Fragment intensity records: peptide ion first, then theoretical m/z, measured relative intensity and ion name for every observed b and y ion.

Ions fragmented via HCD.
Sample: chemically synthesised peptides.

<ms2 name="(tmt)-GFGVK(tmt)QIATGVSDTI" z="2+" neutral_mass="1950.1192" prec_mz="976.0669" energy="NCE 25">
<mz_array>434.260 590.350 594.879 630.397 680.921 692.346 709.432 758.966 763.383 802.482 859.996 910.520 1188.750 1259.788 1361.784</mz_array>
<intensity_array>3 4 10 9 17 6 8 53 5 21 100 47 7 6 3</intensity_array>
<assignment>"b2" "b4" "b7++" "b8++" "b9++" "y7" "b10++" "b11++" "y8" "b12++" "b13++" "b14++" "b7" "b8" "y11"</assignment>
</ms2>

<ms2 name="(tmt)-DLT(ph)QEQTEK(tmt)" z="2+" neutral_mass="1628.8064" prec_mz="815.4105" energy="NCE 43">
<mz_array>345.197 376.276 458.281 505.318 606.366 734.425 863.467 991.526 1285.624</mz_array>
<intensity_array>100 39 19 18 17 11 6 6 1</intensity_array>
<assignment>"b1" "y1" "b2" "y2" "y3" "y4" "y5" "y6" "y8"</assignment>
</ms2>

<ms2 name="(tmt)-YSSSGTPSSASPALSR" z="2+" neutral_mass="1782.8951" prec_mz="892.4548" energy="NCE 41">
<mz_array>175.119 262.151 375.235 393.234 438.233 446.272 480.266 537.283 543.325 567.298 630.357 654.330 701.394 711.351 788.426 812.399 875.458 972.511 996.484 1073.559 1083.516 1130.580 1154.553 1217.612 1241.585 1304.644 1391.676 1409.675 1609.791</mz_array>
<intensity_array>72 15 9 72 2 3 43 3 47 27 19 27 15 56 13 100 9 62 11 6 15 17 11 15 15 15 28 2 9</intensity_array>
<assignment>"y1" "y2" "y3" "b1" "y9++" "y4" "b2" "y11++" "y5" "b3" "y6" "b4" "y7" "b5" "y8" "b6" "y9" "y10" "b8" "y11" "b9" "y12" "b10" "y13" "b11" "y14" "y15" "b13" "b15"</assignment>
</ms2>

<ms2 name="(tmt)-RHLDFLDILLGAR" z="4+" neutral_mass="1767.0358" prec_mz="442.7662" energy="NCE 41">
<mz_array>175.119 208.634 246.156 251.152 262.169 303.178 318.711 376.224 386.271 416.262 449.758 506.301 529.346 563.814 620.356 636.414 751.441 898.510 1126.621</mz_array>
<intensity_array>22 1 3 1 3 36 3 75 4 45 19 19 11 100 1 1 7 3 11</intensity_array>
<assignment>"y1" "y4++" "y2" "b4+++" "b2++" "y3" "b3++" "b4++" "b1" "y4" "b5++" "b6++" "y5" "b7++" "b8++" "b3" "b4" "b5" "b7"</assignment>
</ms2>

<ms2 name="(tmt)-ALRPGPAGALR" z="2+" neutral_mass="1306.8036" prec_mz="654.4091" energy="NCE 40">
<mz_array>175.119 288.203 301.207 362.737 414.291 416.262 446.782 447.767 475.293 504.309 510.811 567.353 570.393 584.352 641.373 738.426 894.527 949.578 1020.615</mz_array>
<intensity_array>100 3 34 2 20 3 2 5 6 5 14 17 19 7 5 72 2 4 7</intensity_array>
<assignment>"y1" "y2" "b1" "b5++" "b2" "y4" "b7++" "y9++" "b8++" "y10++" "b9++" "b10++" "b3" "y6" "y7" "y8" "y9" "b8" "b9"</assignment>
</ms2>